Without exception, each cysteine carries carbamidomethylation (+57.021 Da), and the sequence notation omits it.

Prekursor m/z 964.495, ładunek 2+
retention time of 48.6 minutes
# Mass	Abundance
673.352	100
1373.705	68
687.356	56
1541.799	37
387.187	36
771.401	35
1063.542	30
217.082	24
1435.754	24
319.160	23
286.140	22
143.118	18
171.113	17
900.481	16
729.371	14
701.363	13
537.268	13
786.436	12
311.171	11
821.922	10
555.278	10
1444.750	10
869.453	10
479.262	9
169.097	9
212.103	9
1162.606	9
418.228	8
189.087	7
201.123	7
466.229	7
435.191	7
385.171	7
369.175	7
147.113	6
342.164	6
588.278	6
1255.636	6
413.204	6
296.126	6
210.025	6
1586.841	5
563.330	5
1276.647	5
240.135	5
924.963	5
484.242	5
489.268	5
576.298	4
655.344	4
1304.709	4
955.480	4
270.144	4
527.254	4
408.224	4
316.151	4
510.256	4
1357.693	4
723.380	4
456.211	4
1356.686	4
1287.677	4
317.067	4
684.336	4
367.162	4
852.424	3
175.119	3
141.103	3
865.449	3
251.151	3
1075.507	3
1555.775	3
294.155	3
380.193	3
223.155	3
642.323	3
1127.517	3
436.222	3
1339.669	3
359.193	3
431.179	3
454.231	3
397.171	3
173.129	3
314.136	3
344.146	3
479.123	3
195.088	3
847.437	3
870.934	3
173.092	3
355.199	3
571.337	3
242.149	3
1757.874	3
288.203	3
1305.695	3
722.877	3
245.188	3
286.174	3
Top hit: AVDTPAPNVYNIPSAVGDK
Confidence: 0.99
Share of listed intensity explained: 79%
Taxon: Psylliodes chrysocephalus
Observed mass: 1926.975 Da
Order not shown by the fragments: A1-V2, G17-D18
Fragment ions: y7 = 673.352, y13 = 1373.705, y13 2+ = 687.356, y15 = 1541.799, b4 = 387.187, y15 2+ = 771.401, y10 = 1063.542, int(DT) = 217.082, y3 = 319.160, b3 = 286.140, a2 = 143.118, b2 = 171.113, y9 = 900.481, int(PNVYNI) = 701.363, b6-H2O = 537.268, y8 = 786.436, int(PNV) = 311.171, y16 2+ = 821.922, b6 = 555.278, y14 = 1444.750, int(PAPNV) = 479.262, int(PA) = 169.097, int(PN) = 212.103, y11 = 1162.606, y4 = 418.228, int(DT-CO) = 189.087, b5-H2O = 466.229, int(DTPA) = 385.171, b4-H2O = 369.175, y1 = 147.113, int(PNVYN) = 588.278, b12 = 1255.636, int(VDTP) = 413.204, int(DTP-H2O) = 296.126, y12 = 1276.647, b5 = 484.242, y5 = 489.268, y6 = 576.298, y7-H2O = 655.344, p-H2O 2+ = 955.480, int(TPA) = 270.144, int(VDT) = 316.151, y13-NH3 iso1 = 1357.693, y14 2+ iso1 = 723.380, y13-NH3 = 1356.686, int(PA-CO) = 141.103, b9 = 865.449, int(PAPN) = 380.193, int(PAPNVY) = 642.323, a4 = 359.193, int(DTP) = 314.136, b9-H2O = 847.437, y17-NH3 2+ = 870.934, int(PSAV) = 355.199, y17 = 1757.874, y14 2+ = 722.877

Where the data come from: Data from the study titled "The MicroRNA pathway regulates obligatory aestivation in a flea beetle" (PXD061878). The sample derives from Psylliodes chrysocephalus. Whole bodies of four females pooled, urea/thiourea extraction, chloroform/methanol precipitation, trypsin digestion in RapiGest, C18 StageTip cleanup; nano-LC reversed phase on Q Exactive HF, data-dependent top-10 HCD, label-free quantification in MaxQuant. Sample conditions: material: whole body, adult females (pool of 4). The proteins had been digested by trypsin. How were the ions fragmented? By HCD.